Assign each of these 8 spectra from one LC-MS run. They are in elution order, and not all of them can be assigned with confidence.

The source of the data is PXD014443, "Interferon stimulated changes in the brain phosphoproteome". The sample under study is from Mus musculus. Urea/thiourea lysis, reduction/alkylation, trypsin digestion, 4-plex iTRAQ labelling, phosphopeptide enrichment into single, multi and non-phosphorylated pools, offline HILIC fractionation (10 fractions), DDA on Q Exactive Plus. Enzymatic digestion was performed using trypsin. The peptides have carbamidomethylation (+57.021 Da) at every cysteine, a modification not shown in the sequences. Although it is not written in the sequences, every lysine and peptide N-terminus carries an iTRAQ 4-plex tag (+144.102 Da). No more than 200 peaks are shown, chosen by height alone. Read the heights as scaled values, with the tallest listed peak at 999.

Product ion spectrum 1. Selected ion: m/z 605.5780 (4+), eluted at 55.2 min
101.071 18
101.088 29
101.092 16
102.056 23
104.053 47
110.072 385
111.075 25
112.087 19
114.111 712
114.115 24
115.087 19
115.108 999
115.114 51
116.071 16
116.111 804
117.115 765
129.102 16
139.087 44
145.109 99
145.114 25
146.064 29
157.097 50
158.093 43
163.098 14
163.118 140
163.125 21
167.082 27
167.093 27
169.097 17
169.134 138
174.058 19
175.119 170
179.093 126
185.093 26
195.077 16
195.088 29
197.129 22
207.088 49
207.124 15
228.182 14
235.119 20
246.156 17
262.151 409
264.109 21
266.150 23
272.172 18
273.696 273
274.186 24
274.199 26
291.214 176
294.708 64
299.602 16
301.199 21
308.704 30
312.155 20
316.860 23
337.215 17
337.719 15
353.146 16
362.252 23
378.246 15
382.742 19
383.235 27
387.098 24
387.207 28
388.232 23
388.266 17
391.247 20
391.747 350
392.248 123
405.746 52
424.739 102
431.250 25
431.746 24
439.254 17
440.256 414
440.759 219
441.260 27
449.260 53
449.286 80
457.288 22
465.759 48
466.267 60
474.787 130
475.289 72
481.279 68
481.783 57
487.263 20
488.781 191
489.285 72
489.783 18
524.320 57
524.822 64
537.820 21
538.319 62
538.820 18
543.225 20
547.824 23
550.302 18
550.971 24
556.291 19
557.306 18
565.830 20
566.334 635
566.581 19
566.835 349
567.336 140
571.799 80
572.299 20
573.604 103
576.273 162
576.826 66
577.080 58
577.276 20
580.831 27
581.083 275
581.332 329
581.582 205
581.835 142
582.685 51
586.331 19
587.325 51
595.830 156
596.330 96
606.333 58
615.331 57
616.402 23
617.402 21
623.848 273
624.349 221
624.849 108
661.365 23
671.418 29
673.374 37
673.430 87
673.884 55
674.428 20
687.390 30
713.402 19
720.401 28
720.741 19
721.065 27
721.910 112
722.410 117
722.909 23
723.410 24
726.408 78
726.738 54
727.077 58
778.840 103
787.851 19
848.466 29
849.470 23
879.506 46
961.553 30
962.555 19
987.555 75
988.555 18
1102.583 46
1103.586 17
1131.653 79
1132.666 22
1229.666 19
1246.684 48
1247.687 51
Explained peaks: y1 +R at 175.119, y2 +S at 262.151, y5 +GQE at 576.273, y6 +K at 848.466, y6++ at 424.739, y7 +L at 961.553, y7++ at 481.279, y8++ +L at 537.820, y9 +G at 1131.653, y9++ at 566.334, y10 +N[Deamidated] at 1246.684, y10++ at 623.848, y11++ +V at 673.374, y11+++ at 449.260, y12++ +P at 721.910, b3 +KAQ at 616.402, b3++ at 308.704, b4 +G at 673.430, b4++ at 337.215, b5++ +H at 405.746, y1-NH3 at 158.093, y10-NH3 at 1229.666, y12-NH3++ at 713.402, b6-H3PO4 at 879.506, b6-H3PO4++ at 440.256, b7-H3PO4++ at 488.781, b8-H3PO4++ at 538.319, b9-H3PO4++ at 595.830, b10-H3PO4 at 1247.687, prec-H3PO4++++ at 581.083, internal-GH-CO at 167.093, internal-PV-CO at 169.134, internal-GH at 195.088, internal-PV at 197.129, internal-PVN[Deamidated] at 312.155, internal-KGQE at 587.325, imm. Q at 101.071, imm. E at 102.056, imm. H at 110.072, imm. R-NH3 at 112.087, tag ion at 145.109, tag reporter at 114.111, tag reporter at 114.115, tag reporter at 115.108, tag reporter at 115.114, tag reporter at 116.111, tag reporter at 117.115, imm. H isotope at 111.075, b4++ isotope at 337.719, b6-H3PO4++ isotope at 440.759, b6-H3PO4++ 2nd isotope at 441.260, y7++ isotope at 481.783, b7-H3PO4++ isotope at 489.285, b7-H3PO4++ 2nd isotope at 489.783, b8-H3PO4++ isotope at 538.820, y9++ isotope at 566.835, y9++ 2nd isotope at 567.336, y5 isotope at 577.276, prec-H3PO4++++ isotope at 581.332, prec-H3PO4++++ 2nd isotope at 581.582, prec-H3PO4++++ 3rd isotope at 581.835, b9-H3PO4++ isotope at 596.330, y10++ isotope at 624.349, y10++ 2nd isotope at 624.849, b4 isotope at 674.428, y12++ isotope at 722.410, y12++ 2nd isotope at 722.909, y12++ 3rd isotope at 723.410, y6 isotope at 849.470, y7 isotope at 962.555, y9 isotope at 1132.666
Putative peptide: KAQGHS[Phospho]PVN[Deamidated]GLLKGQESR
How sure: strong, 90%
Measured neutral mass: 2418.283 Da

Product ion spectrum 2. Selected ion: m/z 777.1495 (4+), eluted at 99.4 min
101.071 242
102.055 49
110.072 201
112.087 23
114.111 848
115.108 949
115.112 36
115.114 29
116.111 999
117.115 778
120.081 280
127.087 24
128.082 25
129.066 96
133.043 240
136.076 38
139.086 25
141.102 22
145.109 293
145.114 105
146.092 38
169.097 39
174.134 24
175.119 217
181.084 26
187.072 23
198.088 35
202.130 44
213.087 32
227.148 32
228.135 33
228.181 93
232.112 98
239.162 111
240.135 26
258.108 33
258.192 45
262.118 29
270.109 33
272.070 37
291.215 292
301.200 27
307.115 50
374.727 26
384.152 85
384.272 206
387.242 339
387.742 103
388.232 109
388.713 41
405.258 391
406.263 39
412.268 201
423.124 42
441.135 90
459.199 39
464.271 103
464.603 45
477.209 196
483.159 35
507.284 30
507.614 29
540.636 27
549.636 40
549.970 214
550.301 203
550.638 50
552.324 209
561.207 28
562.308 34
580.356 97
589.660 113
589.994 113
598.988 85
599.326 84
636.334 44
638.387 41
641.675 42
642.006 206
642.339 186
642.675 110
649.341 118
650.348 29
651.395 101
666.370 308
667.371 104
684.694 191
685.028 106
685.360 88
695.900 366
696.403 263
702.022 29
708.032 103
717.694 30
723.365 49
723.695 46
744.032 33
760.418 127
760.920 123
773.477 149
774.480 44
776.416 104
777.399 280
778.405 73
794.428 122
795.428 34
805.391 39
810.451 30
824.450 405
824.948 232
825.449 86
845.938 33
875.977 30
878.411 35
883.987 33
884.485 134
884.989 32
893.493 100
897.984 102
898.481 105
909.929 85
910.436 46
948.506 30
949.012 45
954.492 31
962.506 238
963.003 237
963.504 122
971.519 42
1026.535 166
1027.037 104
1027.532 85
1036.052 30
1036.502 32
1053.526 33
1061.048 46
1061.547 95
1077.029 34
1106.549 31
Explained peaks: y1 +K at 291.215, y2 +N at 405.258, y3 +F at 552.324, y4 +N at 666.370, y5 +Q at 794.428, y6 +V at 893.493, y7 +C at 1053.526, b1 +L at 258.192, b5 at 773.477, b5++ at 387.242, b8++ +ETK at 638.387, b9++ +D at 695.900, b9+++ at 464.271, b10++ +E at 760.418, b10+++ at 507.284, b11++ +Q at 824.450, b11+++ at 549.970, b12++ +F at 897.984, b12+++ at 598.988, b13++ +E at 962.506, b13+++ at 642.006, b14++ +Q at 1026.535, b14+++ at 684.694, b15++ +C at 1106.549, y2-NH3 at 388.232, y4-NH3 at 649.341, y7-NH3 at 1036.502, internal-AD at 187.072, internal-VQ at 228.135, internal-EQ at 258.108, internal-NF at 262.118, imm. Q at 101.071, imm. E at 102.055, imm. F at 120.081, imm. C(cam) at 133.043, tag ion at 145.109, tag reporter at 114.111, tag reporter at 115.108, tag reporter at 115.112, tag reporter at 115.114, tag reporter at 116.111, tag reporter at 117.115, b5++ isotope at 387.742, y2 isotope at 406.263, b9+++ isotope at 464.603, b10+++ isotope at 507.614, b11+++ isotope at 550.301, b11+++ 2nd isotope at 550.638, b12+++ isotope at 599.326, b13+++ isotope at 642.339, b13+++ 2nd isotope at 642.675, y4-NH3 isotope at 650.348, y4 isotope at 667.371, b14+++ isotope at 685.028, b14+++ 2nd isotope at 685.360, b9++ isotope at 696.403, b10++ isotope at 760.920, b5 isotope at 774.480, y5 isotope at 795.428, b11++ isotope at 824.948, b11++ 2nd isotope at 825.449, b12++ isotope at 898.481, b13++ isotope at 963.003, b13++ 2nd isotope at 963.504, b14++ isotope at 1027.037, b14++ 2nd isotope at 1027.532
Putative peptide: LGKADETKDEQFEQCVQNFNK as its M+1 isotope
How sure: very strong, 99%
Measured neutral mass: 3104.569 Da (M+1 peak)

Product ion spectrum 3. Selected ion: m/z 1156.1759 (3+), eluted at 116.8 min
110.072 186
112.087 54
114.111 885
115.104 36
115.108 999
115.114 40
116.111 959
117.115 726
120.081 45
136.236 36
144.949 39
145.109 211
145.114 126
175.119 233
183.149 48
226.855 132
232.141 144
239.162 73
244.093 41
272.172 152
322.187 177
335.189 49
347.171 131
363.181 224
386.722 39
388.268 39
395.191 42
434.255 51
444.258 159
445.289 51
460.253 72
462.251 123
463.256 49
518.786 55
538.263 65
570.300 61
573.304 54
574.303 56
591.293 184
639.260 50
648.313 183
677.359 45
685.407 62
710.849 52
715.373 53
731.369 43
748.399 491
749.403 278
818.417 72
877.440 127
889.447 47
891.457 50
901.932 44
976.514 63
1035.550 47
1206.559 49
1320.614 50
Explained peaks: y1 +R at 175.119, y6 at 685.407, b1 +S at 232.141, b2 +M at 363.181, b3 +V at 462.251, b4 +E at 591.293, b5 +G at 648.313, b7 +LG at 818.417, b8 +A at 889.447, b14-H2O++ at 731.369, a2 at 335.189, a3 at 434.255, imm. H at 110.072, imm. R-NH3 at 112.087, tag ion at 145.109, tag reporter at 114.111, tag reporter at 115.104, tag reporter at 115.108, tag reporter at 115.114, tag reporter at 116.111, tag reporter at 117.115, b3 isotope at 463.256
Putative peptide: SMVEGLGAPLGHEGEEGEVDNDMDS[Phospho]PGSLRR as its M+2 isotope
How sure: weak, 55%
Competing matches: SMVEGLGAPLGHEGEEGEVDN[Deamidated]DMDS[Phospho]PGSLRR as its M+1 isotope - very weak, 30%
Measured neutral mass: 3465.506 Da (M+2 peak)

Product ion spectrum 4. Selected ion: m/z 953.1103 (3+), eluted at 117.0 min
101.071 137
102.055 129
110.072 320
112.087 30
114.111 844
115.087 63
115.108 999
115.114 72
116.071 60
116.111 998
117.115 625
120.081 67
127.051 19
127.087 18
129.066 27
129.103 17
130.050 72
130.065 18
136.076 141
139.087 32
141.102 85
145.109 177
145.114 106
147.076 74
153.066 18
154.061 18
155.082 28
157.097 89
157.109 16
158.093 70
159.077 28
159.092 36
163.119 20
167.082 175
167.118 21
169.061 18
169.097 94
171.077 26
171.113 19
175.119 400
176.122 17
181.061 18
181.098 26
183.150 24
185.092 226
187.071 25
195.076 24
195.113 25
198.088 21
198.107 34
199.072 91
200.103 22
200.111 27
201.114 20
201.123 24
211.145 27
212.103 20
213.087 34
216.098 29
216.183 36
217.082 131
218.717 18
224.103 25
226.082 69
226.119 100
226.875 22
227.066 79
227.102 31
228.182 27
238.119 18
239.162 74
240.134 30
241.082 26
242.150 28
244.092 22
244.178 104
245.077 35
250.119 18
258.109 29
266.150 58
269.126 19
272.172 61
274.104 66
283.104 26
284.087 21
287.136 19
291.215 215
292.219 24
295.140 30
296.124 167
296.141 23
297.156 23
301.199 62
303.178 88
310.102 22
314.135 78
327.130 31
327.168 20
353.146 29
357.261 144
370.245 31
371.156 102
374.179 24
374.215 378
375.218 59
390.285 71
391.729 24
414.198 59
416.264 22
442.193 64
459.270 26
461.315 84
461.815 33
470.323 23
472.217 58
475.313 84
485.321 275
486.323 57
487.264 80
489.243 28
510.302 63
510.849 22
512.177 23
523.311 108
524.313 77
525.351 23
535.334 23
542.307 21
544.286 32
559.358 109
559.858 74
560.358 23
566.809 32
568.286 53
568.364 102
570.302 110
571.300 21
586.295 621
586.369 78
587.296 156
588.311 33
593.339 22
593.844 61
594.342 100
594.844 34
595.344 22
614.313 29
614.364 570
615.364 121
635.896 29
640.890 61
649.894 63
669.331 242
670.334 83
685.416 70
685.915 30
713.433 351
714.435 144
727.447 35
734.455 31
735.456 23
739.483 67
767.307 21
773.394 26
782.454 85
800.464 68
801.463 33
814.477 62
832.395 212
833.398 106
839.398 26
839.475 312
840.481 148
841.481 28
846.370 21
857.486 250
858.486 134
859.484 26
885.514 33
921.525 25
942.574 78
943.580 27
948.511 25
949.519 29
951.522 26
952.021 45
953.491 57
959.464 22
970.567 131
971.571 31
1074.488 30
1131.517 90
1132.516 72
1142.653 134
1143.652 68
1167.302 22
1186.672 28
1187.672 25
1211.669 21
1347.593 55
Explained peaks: y1 +R at 175.119, y2 +Q at 303.178, y3 +A at 374.215, y4 +D at 489.243, y5 +P at 586.295, y6 +T[Phospho] at 767.307, b1 +V at 244.178, b2 +I at 357.261, b3 +Q at 485.321, b4 +E at 614.364, b5 +V at 713.433, b6 +S at 800.464, b7 +G at 857.486, b8 +L at 970.567, y1-H2O at 157.109, y1-NH3 at 158.093, y4-NH3 at 472.217, y5-H2O at 568.286, y6-H3PO4 at 669.331, y7-H3PO4 at 832.395, y9-H3PO4 at 1074.488, y10-H3PO4 at 1131.517, y12-H3PO4 at 1347.593, y16-H3PO4++ at 846.370, b6-H2O at 782.454, b7-H2O at 839.475, a1 at 216.183, a4 at 586.369, a8 at 942.574, internal-GA at 129.066, internal-PS-CO at 157.097, internal-AS at 159.077, internal-PS-H2O at 167.082, internal-EG-H2O at 169.061, internal-GL at 171.113, internal-LP-CO at 183.150, internal-PS at 185.092, internal-EG at 187.071, internal-GAS-H2O at 198.088, internal-SE-H2O at 199.072, internal-AQ at 200.103, internal-LP at 211.145, internal-PD at 213.087, internal-GAS at 216.098, internal-SE at 217.082, internal-IQ at 242.150, internal-QE at 258.109, internal-SEG at 274.104, internal-PSE-H2O at 296.124, internal-PSE at 314.135, internal-PSEG at 371.156, internal-PSEGA at 442.193, imm. Q at 101.071, imm. E at 102.055, imm. R-NH3 at 112.087, imm. Y at 136.076, tag ion at 145.109, tag reporter at 114.111, tag reporter at 115.108, tag reporter at 115.114, tag reporter at 116.111, tag reporter at 117.115, y1 isotope at 176.122, y3 isotope at 375.218, b3 isotope at 486.323, y5 isotope at 587.296, b4 isotope at 615.364, y6-H3PO4 isotope at 670.334, b5 isotope at 714.435, b6 isotope at 801.463, y7-H3PO4 isotope at 833.398, b7-H2O isotope at 840.481, b7-H2O 2nd isotope at 841.481, b7 isotope at 858.486, b7 2nd isotope at 859.484, a8 isotope at 943.580, b8 isotope at 971.571, y10-H3PO4 isotope at 1132.516
Putative peptide: VIQEVSGLPSEGASEGNQYT[Phospho]PDAQR as its M+1 isotope
How sure: very strong, 99%
Measured neutral mass: 2856.309 Da (M+1 peak)

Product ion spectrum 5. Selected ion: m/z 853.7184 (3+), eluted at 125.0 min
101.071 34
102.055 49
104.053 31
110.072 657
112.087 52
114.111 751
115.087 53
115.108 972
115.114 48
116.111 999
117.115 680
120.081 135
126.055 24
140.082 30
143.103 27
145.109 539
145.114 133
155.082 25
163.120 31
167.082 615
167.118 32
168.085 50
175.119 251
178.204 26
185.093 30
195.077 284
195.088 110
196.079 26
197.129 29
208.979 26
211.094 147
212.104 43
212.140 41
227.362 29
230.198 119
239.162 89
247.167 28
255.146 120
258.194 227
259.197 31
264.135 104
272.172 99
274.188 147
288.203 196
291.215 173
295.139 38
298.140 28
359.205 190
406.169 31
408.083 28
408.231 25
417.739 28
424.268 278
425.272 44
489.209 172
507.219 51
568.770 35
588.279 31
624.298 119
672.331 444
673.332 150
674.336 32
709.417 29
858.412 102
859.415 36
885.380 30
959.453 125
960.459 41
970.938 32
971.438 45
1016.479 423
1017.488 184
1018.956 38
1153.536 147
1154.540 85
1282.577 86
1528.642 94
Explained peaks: y1 +R at 175.119, y2 +P at 272.172, y3 +S at 359.205, y6 +PSE at 672.331, y7 +W at 858.412, y8 +T at 959.453, y9 +G at 1016.479, y10 +H at 1153.536, y11 +E at 1282.577, y13 +DM at 1528.642, y18++ at 1018.956, b1 +L at 258.194, y2-NH3 at 255.146, b3-H3PO4 at 424.268, a1 at 230.198, internal-PS-H2O at 167.082, internal-PS at 185.093, internal-HG at 195.088, internal-PN at 212.104, internal-PPNTVD at 624.298, imm. E at 102.055, imm. M at 104.053, imm. H at 110.072, imm. R-NH3 at 112.087, tag ion at 145.109, tag reporter at 114.111, tag reporter at 115.108, tag reporter at 115.114, tag reporter at 116.111, tag reporter at 117.115, internal-PS-H2O isotope at 168.085, b1 isotope at 259.197, b3-H3PO4 isotope at 425.272, y6 isotope at 673.332, y6 2nd isotope at 674.336, y7 isotope at 859.415, y8 isotope at 960.459, y9 isotope at 1017.488, y10 isotope at 1154.540
Putative peptide: LPS[Phospho]PPNTVDMEHGTWPSESPR as its M+1 isotope
How sure: strong, 85%
Competing matches: LPS[Phospho]PPN[Deamidated]TVDMEHGTWPSESPR - very weak, 15%
Measured neutral mass: 2558.133 Da (M+1 peak)

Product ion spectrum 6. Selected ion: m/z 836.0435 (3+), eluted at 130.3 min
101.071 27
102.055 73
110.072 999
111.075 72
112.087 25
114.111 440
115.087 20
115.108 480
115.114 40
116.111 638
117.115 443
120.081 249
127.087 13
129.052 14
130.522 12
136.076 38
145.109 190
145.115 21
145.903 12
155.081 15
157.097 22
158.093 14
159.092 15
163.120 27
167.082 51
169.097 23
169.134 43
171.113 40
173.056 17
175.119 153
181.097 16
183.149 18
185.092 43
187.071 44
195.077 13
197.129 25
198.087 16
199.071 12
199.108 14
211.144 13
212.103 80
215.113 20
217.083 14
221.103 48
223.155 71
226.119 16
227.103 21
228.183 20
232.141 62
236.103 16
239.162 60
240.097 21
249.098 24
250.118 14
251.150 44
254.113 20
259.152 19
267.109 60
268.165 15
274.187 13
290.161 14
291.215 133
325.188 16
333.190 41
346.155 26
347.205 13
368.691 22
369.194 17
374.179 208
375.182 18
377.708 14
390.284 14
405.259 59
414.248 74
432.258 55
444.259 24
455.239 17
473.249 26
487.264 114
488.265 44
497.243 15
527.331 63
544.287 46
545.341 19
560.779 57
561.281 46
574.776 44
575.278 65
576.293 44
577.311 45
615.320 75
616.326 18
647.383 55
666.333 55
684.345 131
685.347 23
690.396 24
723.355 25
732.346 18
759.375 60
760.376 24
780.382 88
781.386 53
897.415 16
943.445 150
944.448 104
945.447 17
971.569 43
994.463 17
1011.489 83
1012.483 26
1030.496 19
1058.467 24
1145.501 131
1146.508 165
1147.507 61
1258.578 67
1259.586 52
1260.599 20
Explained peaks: y1 +R at 175.119, y2 +G at 232.141, y6 at 576.293, y7 +F at 723.355, y8 +G at 780.382, y9 +Y at 943.445, y10 +D at 1058.467, y11 +S at 1145.501, y12 +I at 1258.578, b1 +N at 259.152, b2 +D at 374.179, b3 +L at 487.264, b4 +Q at 615.320, y1-NH3 at 158.093, y2-NH3 at 215.113, y3-NH3 at 346.155, b5-H3PO4 at 684.345, b8-H3PO4 at 1011.489, b9-H3PO4++ at 574.776, b12-H3PO4++ at 732.346, internal-GV at 157.097, internal-PT-CO at 171.113, internal-PT-H2O at 181.097, internal-PT at 199.108, internal-HI-CO at 223.155, internal-EH-H2O at 249.098, internal-HI at 251.150, internal-EH at 267.109, imm. Q at 101.071, imm. E at 102.055, imm. H at 110.072, imm. R-NH3 at 112.087, imm. F at 120.081, imm. Y at 136.076, tag ion at 145.109, tag reporter at 114.111, tag reporter at 115.108, tag reporter at 115.114, tag reporter at 116.111, tag reporter at 117.115, imm. H isotope at 111.075, b2 isotope at 375.182, b3 isotope at 488.265, b9-H3PO4++ isotope at 575.278, b4 isotope at 616.326, b5-H3PO4 isotope at 685.347, y8 isotope at 781.386, y9 isotope at 944.448, y9 2nd isotope at 945.447, y11 isotope at 1146.508, y11 2nd isotope at 1147.507, y12 isotope at 1259.586, y12 2nd isotope at 1260.599
Putative peptide: NDLQS[Phospho]PTEHISDYGFGGVMGR as its M+2 isotope
How sure: strong, 95%
Measured neutral mass: 2505.109 Da (M+2 peak)

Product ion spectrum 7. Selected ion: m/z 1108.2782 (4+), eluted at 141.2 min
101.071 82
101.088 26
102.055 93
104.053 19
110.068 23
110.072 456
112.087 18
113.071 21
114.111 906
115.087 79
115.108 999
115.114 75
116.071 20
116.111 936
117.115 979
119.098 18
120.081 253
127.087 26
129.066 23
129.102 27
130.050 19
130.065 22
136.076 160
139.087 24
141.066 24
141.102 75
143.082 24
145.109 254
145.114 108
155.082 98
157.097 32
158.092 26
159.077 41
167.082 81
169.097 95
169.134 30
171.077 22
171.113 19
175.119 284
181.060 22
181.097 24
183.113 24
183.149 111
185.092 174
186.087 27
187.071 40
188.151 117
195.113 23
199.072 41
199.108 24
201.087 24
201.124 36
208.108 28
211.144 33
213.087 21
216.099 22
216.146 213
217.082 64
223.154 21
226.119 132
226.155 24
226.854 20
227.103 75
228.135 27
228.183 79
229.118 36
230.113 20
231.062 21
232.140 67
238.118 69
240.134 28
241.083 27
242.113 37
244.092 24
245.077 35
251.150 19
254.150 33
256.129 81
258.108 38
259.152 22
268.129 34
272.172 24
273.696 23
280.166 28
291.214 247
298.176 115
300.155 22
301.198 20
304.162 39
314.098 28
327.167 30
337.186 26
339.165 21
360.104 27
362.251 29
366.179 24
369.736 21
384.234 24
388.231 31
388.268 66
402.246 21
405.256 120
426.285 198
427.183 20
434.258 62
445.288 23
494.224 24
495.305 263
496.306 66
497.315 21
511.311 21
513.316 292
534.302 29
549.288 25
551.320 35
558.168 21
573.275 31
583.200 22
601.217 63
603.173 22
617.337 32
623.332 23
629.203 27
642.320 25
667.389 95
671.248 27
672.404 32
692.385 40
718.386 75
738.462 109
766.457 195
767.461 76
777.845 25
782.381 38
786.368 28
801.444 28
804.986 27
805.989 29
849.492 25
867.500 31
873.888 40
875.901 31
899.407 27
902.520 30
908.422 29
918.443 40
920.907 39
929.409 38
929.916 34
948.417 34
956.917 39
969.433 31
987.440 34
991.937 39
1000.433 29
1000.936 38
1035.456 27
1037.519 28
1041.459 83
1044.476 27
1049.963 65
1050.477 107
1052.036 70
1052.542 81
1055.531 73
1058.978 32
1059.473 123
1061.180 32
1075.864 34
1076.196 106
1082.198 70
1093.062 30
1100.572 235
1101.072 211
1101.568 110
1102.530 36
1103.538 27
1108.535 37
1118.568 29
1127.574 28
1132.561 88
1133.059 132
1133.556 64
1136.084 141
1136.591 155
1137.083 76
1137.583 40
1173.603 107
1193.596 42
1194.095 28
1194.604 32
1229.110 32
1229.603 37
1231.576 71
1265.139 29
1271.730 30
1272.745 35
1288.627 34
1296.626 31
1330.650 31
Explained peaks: y1 +K at 291.214, y2 +N at 405.256, y3 +E at 534.302, y5 +TM[Oxidation] at 782.381, y17++ at 1055.531, y19++ +PG at 1132.561, y23++ at 1296.626, b1 +A at 216.146, b3 +PL at 426.285, b4 +S at 513.316, b6 +PG at 667.389, b7 +V at 766.457, b8 +T at 867.500, y2-NH3 at 388.231, y4-CH4SO at 617.337, y5-CH4SO at 718.386, y19-CH4SO++ at 1100.572, b4-H2O at 495.305, b8-H2O at 849.492, a1 at 188.151, a7 at 738.462, internal-APG at 226.119, internal-PGT-H2O at 238.118, internal-SPG at 242.113, internal-PGV at 254.150, internal-PGT at 256.129, internal-DAA at 258.108, internal-PLS-H2O at 280.166, internal-PLS at 298.176, internal-APGT at 327.167, internal-DDE at 360.104, internal-PLSPGV at 551.320, imm. E at 102.055, imm. M at 104.053, imm. H at 110.072, imm. R-NH3 at 112.087, imm. F at 120.081, tag ion at 145.109, tag reporter at 114.111, tag reporter at 115.108, tag reporter at 115.114, tag reporter at 116.111, tag reporter at 117.115, b4-H2O isotope at 496.306, b7 isotope at 767.461, y19-CH4SO++ isotope at 1101.072, y19-CH4SO++ 2nd isotope at 1101.568, y19++ isotope at 1133.059, y19++ 2nd isotope at 1133.556
Putative peptide: APLSPGVTT[Phospho]TLTDDEDAADAPGTFSMGHRVELAVTM[Oxidation]ENK as its M+1 isotope
How sure: weak, 50%
Competing matches: APLSPGVTTT[Phospho]LTDDEDAADAPGTFSMGHRVELAVTM[Oxidation]ENK as its M+1 isotope - very weak, 30%; APLSPGVTTTLT[Phospho]DDEDAADAPGTFSMGHRVELAVTM[Oxidation]ENK as its M+1 isotope - very weak, 5%; other - very weak, 15%
Measured neutral mass: 4429.084 Da (M+1 peak)

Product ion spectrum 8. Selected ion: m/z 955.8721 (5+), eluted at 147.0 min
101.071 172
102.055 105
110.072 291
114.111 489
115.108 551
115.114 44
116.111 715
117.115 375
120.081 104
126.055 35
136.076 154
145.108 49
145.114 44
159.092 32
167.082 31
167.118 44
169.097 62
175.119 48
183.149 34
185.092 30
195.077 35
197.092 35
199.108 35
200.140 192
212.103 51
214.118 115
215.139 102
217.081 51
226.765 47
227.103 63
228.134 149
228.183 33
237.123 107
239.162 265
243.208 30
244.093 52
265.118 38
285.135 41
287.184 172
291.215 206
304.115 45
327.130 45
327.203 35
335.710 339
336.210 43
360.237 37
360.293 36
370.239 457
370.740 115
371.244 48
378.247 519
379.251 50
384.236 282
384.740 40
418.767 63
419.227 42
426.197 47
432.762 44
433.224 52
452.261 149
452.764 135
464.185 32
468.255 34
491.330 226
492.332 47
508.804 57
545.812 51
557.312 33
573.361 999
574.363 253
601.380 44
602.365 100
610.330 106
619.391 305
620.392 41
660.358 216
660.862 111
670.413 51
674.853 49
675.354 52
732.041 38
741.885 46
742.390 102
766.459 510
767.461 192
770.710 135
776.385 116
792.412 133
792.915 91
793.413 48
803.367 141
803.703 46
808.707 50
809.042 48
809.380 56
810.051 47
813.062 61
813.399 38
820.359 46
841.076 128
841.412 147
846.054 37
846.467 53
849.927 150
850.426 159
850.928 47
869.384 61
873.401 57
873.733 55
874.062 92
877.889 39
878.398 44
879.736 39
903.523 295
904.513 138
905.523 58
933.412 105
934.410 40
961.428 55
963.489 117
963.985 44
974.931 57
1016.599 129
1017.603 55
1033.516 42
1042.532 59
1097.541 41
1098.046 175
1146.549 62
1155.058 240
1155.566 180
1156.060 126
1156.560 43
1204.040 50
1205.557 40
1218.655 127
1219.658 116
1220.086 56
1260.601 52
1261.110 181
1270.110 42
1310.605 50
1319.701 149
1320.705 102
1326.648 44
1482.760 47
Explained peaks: y1 +K at 291.215, y2 +S at 378.247, y3 +I at 491.330, y4 +Q at 619.391, y5 +F at 766.459, y6 +H at 903.523, y6++ at 452.261, y7 +L at 1016.599, y7++ at 508.804, y9 +SD at 1218.655, y10 +T at 1319.701, y10++ at 660.358, y11 +Y at 1482.760, y11++ at 741.885, y12++ +T at 792.412, y13++ +D at 849.927, y15++ +NL at 963.489, b5++ at 433.224, b16++ at 1146.549, b17++ +D at 1204.040, y2-H2O at 360.237, y4-H2O at 601.380, y4-NH3 at 602.365, y8-H2O++ at 557.312, b3-H3PO4 at 573.361, b3-H3PO4++ at 287.184, b4-H3PO4 at 670.413, b4-H3PO4++ at 335.710, b5-H3PO4++ at 384.236, b6-H3PO4++ at 432.762, b7-NH3 at 1042.532, b8-H3PO4++ at 545.812, b9-H3PO4++ at 610.330, b10-H3PO4++ at 674.853, b12-H3PO4++ at 846.467, b16-H3PO4++ at 1097.541, b17-H3PO4++ at 1155.058, internal-PE-CO at 199.108, internal-NL-CO at 200.140, internal-VN at 214.118, internal-TL at 215.139, internal-DT at 217.081, internal-PE at 227.103, internal-NL at 228.134, internal-TY-CO at 237.123, internal-DQ at 244.093, internal-TY at 265.118, internal-HF at 285.135, internal-TSD at 304.115, internal-LVN at 327.203, imm. Q at 101.071, imm. E at 102.055, imm. H at 110.072, imm. F at 120.081, imm. Y at 136.076, tag ion at 145.108, tag reporter at 114.111, tag reporter at 115.108, tag reporter at 115.114, tag reporter at 116.111, tag reporter at 117.115, b4-H3PO4++ isotope at 336.210, y2 isotope at 379.251, b5-H3PO4++ isotope at 384.740, y6++ isotope at 452.764, y3 isotope at 492.332, b3-H3PO4 isotope at 574.363, y4 isotope at 620.392, y10++ isotope at 660.862, b10-H3PO4++ isotope at 675.354, y11++ isotope at 742.390, y5 isotope at 767.461, y12++ isotope at 792.915, y12++ 2nd isotope at 793.413, y13++ isotope at 850.426, y13++ 2nd isotope at 850.928, y15++ isotope at 963.985, y7 isotope at 1017.603, b16-H3PO4++ isotope at 1098.046, b17-H3PO4++ isotope at 1155.566, b17-H3PO4++ 2nd isotope at 1156.060, b17-H3PO4++ 3rd isotope at 1156.560, y9 isotope at 1219.658, y10 isotope at 1320.705
Putative peptide: SKS[Phospho]PPPPEEEAKDEEEDQTLVNLDTYTSDLHFQISK as its M+2 isotope
How sure: strong, 90%
Competing matches: S[Phospho]KSPPPPEEEAKDEEEDQTLVNLDTYTSDLHFQISK as its M+2 isotope - very weak, 5%
Measured neutral mass: 4774.324 Da (M+2 peak)